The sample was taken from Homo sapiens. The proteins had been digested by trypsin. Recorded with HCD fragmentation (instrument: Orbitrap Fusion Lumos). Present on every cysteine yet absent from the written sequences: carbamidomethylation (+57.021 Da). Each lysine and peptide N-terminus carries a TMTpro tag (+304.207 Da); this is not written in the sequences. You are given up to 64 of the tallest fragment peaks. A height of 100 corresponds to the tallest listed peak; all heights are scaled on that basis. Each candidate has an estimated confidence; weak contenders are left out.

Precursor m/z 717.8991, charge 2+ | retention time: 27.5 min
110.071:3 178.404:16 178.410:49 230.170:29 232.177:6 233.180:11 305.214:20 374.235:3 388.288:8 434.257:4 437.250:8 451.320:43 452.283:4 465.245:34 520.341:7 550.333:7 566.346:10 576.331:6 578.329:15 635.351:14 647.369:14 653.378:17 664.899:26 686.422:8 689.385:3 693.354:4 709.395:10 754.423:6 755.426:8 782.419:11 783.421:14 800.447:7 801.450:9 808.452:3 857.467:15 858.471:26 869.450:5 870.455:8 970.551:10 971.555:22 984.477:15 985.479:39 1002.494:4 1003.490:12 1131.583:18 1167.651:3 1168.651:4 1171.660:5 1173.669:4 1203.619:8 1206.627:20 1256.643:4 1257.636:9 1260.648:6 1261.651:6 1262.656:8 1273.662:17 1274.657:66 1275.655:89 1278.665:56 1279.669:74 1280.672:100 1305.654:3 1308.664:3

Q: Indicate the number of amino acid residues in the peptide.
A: Length: 7 residues.

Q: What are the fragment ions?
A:
  451.320 y1
  566.346 y2
  653.378 y3
  800.447 y4
  857.467 y5
  970.551 y6
  465.245 b1
  578.329 b2
  635.351 b3
  782.419 b4
  869.450 b5
  984.477 b6
  783.421 y4-NH3
  437.250 a1
  550.333 a2
  754.423 a4
  305.214 whole tag

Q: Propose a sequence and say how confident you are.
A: CLGFSDK [confident]